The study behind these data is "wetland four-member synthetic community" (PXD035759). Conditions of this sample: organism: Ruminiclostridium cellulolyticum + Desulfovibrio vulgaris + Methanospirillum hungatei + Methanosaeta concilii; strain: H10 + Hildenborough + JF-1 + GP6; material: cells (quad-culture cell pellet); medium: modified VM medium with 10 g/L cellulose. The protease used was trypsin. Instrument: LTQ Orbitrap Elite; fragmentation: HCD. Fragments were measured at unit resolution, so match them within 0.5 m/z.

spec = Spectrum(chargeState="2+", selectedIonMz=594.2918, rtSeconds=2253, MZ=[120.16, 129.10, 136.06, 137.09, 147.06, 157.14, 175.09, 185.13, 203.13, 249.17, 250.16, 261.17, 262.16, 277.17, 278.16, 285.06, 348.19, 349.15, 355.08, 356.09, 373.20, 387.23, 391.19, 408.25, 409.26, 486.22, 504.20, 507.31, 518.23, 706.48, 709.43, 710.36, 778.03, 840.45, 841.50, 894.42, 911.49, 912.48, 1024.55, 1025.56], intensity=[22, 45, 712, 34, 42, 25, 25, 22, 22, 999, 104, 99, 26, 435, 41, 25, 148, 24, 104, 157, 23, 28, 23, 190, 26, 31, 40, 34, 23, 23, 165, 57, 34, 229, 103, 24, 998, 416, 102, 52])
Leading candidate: YLAMDSVFNK (confidence 0.99)
Precursor mass error: -0.2 ppm
From protein: Uncharacterized protein (Ccel_1475, B8I203)
Location: 263-272
Species: Ruminiclostridium cellulolyticum
Order not fixed by the main ion series: D5-S6
Ions assigned: imm F 120.16, y1-H2O 129.10, y1 147.06, a2 249.17, y2 261.17, b2 277.17, b3 348.19, y6^2 355.08, y3-NH3 391.19, y3 408.25, y3 13C 409.26, y4 507.31, y6 709.43, y6 13C 710.36, y7 840.45, y7 13C 841.50, y8-NH3 894.42, y8 911.49, y8 13C 912.48, y9 1024.55, y9 13C 1025.56